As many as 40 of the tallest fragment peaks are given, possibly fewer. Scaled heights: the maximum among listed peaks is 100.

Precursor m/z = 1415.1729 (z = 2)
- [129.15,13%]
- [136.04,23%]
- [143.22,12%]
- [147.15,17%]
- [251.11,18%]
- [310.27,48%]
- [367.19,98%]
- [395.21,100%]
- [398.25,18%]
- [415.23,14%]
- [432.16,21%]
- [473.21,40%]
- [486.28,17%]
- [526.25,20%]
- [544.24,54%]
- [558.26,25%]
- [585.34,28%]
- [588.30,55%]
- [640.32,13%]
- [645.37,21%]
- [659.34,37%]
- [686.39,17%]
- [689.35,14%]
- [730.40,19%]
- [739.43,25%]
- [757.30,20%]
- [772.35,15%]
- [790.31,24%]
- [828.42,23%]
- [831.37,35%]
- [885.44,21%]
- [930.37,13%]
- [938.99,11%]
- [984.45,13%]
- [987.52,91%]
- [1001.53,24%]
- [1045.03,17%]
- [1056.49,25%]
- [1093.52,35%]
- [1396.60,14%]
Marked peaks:
* 147.15 = y1 +K
* 310.27 = y2 +Y
* 473.21 = y3 +Y
* 544.24 = y4 +A
* 1056.49 = y8
* 1396.60 = y11 +PQD
* 831.37 = y13²⁺ +YT
* 987.52 = y16²⁺ +GQQ
* 1093.52 = y18²⁺ +PN
* 395.21 = b4
* 558.26 = b5 +Y
* 645.37 = b6 +S
* 129.15 = y1-H2O
* 526.25 = y4-H2O
* 367.19 = a4
* 828.42 = a8
* 885.44 = a9
* 136.04 = immonium Y
Candidate: (-17.03)-QIGIYSPNGQQYTPQDREQVAYYK 90%
Modified residues: cyclisation to pyroglutamate on the N-terminus; Explained intensity: 61%; Bond coverage: 11 of 23; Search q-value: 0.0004; Measured neutral mass: 2828.331 Da; Order not fixed by the main ion series: Q1-I4, P7-N8, G9-Q11, Y12-T13, P14-D16, R17-V20

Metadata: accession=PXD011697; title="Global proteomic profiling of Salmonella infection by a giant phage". The sample was obtained from Salmonella phage SPN3US. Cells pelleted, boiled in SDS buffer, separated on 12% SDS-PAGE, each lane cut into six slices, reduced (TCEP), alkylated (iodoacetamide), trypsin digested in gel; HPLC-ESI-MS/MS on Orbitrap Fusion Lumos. The sample: material: cells; medium: M9CA medium with glucose. The peptides result from digestion with trypsin. What were the spectra measured on? Orbitrap Fusion Lumos. Low-resolution MS/MS; allow 0.5 m/z on fragment masses.